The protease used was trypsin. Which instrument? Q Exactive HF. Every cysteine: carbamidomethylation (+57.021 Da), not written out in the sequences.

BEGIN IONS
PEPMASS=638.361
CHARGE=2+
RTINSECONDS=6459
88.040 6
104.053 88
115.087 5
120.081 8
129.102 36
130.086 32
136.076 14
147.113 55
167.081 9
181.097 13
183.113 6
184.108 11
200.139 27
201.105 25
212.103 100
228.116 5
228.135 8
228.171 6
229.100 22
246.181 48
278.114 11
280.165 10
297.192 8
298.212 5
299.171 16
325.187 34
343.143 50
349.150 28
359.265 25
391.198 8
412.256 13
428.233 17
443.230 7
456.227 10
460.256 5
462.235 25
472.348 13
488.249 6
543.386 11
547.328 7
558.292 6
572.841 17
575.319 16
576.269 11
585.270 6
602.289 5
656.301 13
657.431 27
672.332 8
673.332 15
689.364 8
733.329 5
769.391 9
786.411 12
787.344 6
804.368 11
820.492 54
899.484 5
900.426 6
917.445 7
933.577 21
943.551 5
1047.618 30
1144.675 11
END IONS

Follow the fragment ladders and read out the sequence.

From precursor m/z 638.361 and charge 2+, the neutral mass comes to 1274.707 Da.

y series, reading in from the C-terminus, initial value water plus a proton (19.018):
y1 147.113: +128.095 = K
y2 246.181: +99.068 = V
y3 359.265: +113.084 = L/I
y4 472.348: +113.083 = L/I
y5 543.386: +71.038 = A
y6 657.431: +114.045 = N
y7 820.492: +163.061 = Y
y8 933.577: +113.085 = L/I
y9 1047.618: +114.041 = N
y10 1144.675: +97.057 = P
From the final y ion to the whole peptide (MH+): 131.04 = M

With a proton (1.007) as the starting point, the b ladder from the N-terminus reads:
b2 229.100: +228.093 = a gap that may be D + L/I, or E + V, or M + P, or N + N (this step gives no order)
b3 343.143: +114.043 = N
b4 456.227: +113.084 = L/I
b6 733.329: +277.102 = a gap that may be N + Y (this step gives no order)
b7 804.368: +71.039 = A

Sequence matched: MPNIYNALIVK (theoretical mass 1274.706 Da). Note that the steps do not separate L from I.

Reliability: near certain, 99%
Annotation:
- y1, 147.113
- y2, 246.181
- y3, 359.265
- y4, 472.348
- y5, 543.386
- y6, 657.431
- y7, 820.492
- y8, 933.577
- y9, 1047.618
- y10, 1144.675
- y10++, 572.841
- b2, 229.100
- b3, 343.143
- b4, 456.227
- b6, 733.329
- b7, 804.368
- y1-H2O, 129.102
- y1-NH3, 130.086
- y2-H2O, 228.171
- b7-NH3, 787.344
- b8-NH3, 900.426
- a2, 201.105
- a4, 428.233
- int. PN-CO, 184.108
- int. NI-CO, 200.139
- int. PN, 212.103
- int. NI, 228.135
- int. YN, 278.114
- int. ALI, 298.212
- int. NAL, 299.171
- int. PNI, 325.187
- int. YNA, 349.150
- int. NIY, 391.198
- int. NALI, 412.256
- int. IYNA, 462.235
- int. PNIY, 488.249
- int. PNIYN, 602.289
- int. PNIYNA, 673.332
- M immonium, 104.053
- Y immonium, 136.076